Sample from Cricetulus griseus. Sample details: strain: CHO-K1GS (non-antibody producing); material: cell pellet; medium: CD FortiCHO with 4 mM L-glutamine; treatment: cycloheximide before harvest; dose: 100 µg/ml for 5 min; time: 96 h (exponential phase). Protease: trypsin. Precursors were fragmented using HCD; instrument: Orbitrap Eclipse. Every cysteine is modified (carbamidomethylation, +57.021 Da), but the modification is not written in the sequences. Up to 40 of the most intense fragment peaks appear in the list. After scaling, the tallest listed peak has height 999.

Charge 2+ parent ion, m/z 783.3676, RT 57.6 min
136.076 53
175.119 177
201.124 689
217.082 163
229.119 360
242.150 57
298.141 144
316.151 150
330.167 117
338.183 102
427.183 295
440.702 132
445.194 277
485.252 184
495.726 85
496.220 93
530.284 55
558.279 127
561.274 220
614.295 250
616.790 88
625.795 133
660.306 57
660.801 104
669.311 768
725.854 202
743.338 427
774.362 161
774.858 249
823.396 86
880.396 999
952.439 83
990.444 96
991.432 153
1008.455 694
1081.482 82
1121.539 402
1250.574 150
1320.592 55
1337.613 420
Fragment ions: 175.12 [y1]; 338.18 [y2]; 485.25 [y3]; 614.30 [y4]; 743.34 [y5]; 880.40 [y6]; 440.70 [y6++]; 1008.46 [y7]; 1121.54 [y8]; 561.27 [y8++]; 1250.57 [y9]; 625.80 [y9++]; 1337.61 [y10]; 669.31 [y10++]; 725.85 [y11++]; 229.12 [b2]; 316.15 [b3]; 445.19 [b4]; 558.28 [b5]; 823.40 [b7]; 952.44 [b8]; 1081.48 [b9]; 990.44 [y7-H2O]; 991.43 [y7-NH3]; 495.73 [y7-H2O++]; 496.22 [y7-NH3++]; 616.79 [y9-H2O++]; 1320.59 [y10-NH3]; 660.31 [y10-H2O++]; 660.80 [y10-NH3++]; 298.14 [b3-H2O]; 427.18 [b4-H2O]; 201.12 [a2]; 530.28 [a5]; 774.36 [precursor-H2O++]; 774.86 [precursor-NH3++]; 217.08 [SE internal]; 242.15 [LQ internal]; 330.17 [ISE internal]; 136.08 [Y immonium]
Best match: DISELQHEEFYR
Posterior probability: 0.99
Mods: none | Matched intensity: 100% | From protein: Heat shock protein 75 kDa, mitochondrial (Trap1, G3I027) | Position in protein: 307-318 | Neutral mass: 1564.721 Da | Order not shown by the fragments: none